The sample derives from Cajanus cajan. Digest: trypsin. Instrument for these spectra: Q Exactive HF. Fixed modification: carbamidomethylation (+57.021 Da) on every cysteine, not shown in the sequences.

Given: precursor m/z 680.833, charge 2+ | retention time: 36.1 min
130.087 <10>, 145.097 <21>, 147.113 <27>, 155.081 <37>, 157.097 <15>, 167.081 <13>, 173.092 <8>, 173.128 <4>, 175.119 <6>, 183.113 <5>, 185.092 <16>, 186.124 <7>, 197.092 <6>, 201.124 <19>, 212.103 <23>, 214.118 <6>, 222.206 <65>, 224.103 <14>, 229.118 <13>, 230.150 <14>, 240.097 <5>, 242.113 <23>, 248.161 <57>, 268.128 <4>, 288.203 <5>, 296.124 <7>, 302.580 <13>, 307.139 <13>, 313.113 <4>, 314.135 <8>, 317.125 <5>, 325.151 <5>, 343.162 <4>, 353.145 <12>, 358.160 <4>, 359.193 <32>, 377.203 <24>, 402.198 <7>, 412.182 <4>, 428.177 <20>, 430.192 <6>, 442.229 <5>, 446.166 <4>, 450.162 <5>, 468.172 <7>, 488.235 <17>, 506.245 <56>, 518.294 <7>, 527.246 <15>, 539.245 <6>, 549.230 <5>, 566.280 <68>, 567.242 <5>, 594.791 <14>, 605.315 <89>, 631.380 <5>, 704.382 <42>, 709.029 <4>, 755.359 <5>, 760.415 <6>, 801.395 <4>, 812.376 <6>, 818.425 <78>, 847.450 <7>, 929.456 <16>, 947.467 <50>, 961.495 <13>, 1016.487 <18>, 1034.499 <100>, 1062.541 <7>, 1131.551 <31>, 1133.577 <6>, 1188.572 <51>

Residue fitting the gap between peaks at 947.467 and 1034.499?
The distance between the peaks is 87.032, which fits the residue mass of serine (S), 87.032.

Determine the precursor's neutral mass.
It is 1359.651 Da, since (m/z − 1.00728) × 2 gives that value.

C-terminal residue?
K, lysine.

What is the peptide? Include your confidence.
ATGPSENVVEETK, 99%

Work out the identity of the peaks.
130.087 (y1-NH3+), 145.097 (a2+), 147.113 (y1+), 155.081 (b2-H2O+), 157.097 (int. PS-CO), 167.081 (int. PS-H2O), 173.092 (b2+), 185.092 (int. PS), 186.124 (int. NV-CO), 212.103 (b3-H2O+), 214.118 (int. NV), 224.103 (int. GPS-H2O), 230.150 (y2-H2O+), 242.113 (int. GPS), 248.161 (y2+), 296.124 (int. PSE-H2O), 314.135 (int. PSE), 325.151 (int. ENV-H2O), 343.162 (int. ENV), 358.160 (int. VEE), 359.193 (y3-H2O+), 377.203 (y3+), 428.177 (int. PSEN), 430.192 (int. SENV), 442.229 (int. ENVV), 488.235 (y4-H2O+), 506.245 (y4+), 527.246 (int. PSENV), 566.280 (y10++), 594.791 (y11++), 605.315 (y5+), 704.382 (y6+), 801.395 (y7-NH3+), 818.425 (y7+), 929.456 (y8-H2O+), 947.467 (y8+), 1016.487 (y9-H2O+), 1034.499 (y9+), 1131.551 (y10+), 1188.572 (y11+)
Apparently also in the isolation window: EVATNSELVQSGK, 2+, precursor 681.35. Ions: 229.118 (b2+), 518.294 (y5+), 631.380 (y6+), 760.415 (y7+), 847.450 (y8+), 961.495 (y9+), 1062.541 (y10+), 1133.577 (y11+)